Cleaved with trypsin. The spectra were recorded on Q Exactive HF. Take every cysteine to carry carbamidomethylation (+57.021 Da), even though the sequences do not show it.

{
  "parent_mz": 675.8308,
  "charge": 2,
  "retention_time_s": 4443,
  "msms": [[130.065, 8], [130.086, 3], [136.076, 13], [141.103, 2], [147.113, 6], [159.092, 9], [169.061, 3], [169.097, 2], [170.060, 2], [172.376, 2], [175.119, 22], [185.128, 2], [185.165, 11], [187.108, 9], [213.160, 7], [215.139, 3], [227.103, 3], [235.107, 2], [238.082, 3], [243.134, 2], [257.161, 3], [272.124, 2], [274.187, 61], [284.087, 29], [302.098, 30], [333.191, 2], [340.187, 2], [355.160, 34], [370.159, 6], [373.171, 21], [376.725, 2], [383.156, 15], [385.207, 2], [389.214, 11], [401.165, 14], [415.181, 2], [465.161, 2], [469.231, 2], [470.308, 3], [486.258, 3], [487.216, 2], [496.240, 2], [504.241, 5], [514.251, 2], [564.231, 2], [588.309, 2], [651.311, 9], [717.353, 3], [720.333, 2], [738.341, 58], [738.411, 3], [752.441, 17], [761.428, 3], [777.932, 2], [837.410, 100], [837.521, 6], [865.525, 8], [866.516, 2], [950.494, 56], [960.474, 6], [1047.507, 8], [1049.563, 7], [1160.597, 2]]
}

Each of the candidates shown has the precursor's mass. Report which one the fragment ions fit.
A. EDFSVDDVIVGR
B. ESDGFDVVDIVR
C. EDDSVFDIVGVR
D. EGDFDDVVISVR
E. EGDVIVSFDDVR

E = EGDVIVSFDDVR.

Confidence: firm
Labelled peaks: y1 (175.119), y2 (274.187), y3 (389.214), y4 (504.241), y5 (651.311), y6 (738.341), y7 (837.410), y8 (950.494), y9 (1049.563), b3 (302.098), b4 (401.165), b5 (514.251), y2-NH3 (257.161), y4-NH3 (487.216), y6-H2O (720.333), b2-H2O (169.061), b3-H2O (284.087), b4-H2O (383.156), b5-H2O (496.240), a4 (373.171), a5 (486.258), internal-VS-H2O (169.097), internal-VI-CO (185.165), internal-VS (187.108), internal-VI (213.160), internal-SF (235.107), internal-GDV (272.124), internal-GDVI (385.207), internal-SFDD (465.161)